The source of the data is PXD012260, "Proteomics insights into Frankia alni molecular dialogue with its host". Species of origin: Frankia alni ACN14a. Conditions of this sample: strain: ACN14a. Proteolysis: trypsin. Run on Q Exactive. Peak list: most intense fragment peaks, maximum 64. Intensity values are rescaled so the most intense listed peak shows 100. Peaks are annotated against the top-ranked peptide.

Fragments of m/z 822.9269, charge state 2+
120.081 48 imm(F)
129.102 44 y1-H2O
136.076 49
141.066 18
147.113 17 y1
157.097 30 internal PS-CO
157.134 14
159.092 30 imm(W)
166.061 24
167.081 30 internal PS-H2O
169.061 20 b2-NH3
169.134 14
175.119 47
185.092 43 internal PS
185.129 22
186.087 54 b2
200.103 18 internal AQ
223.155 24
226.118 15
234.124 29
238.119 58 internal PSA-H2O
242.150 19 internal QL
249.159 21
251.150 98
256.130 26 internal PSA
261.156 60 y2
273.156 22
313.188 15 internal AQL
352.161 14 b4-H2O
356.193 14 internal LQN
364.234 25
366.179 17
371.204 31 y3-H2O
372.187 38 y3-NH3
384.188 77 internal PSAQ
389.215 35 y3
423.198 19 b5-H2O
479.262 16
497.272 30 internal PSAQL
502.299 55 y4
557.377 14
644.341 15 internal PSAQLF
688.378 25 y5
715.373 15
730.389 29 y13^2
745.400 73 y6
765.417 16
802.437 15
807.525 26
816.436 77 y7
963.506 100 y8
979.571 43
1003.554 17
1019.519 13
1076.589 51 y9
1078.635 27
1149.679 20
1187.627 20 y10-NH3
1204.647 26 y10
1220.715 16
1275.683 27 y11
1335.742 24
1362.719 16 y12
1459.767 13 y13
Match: ANPSAQLFAGWLQNK [0.99]
Mods: none
Formula: C75H113N21O21
Precursor mass error: -1.7 ppm
Explained intensity: 65%
Bonds covered: 13 of 14
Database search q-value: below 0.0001
Protein match: OxPP cycle protein opcA (FRAAL4577, Q0RH16)
Protein positions: 203-217
Organism: Frankia alni
Precursor neutral mass: 1643.839 Da
Residues the ladder does not order: A1-N2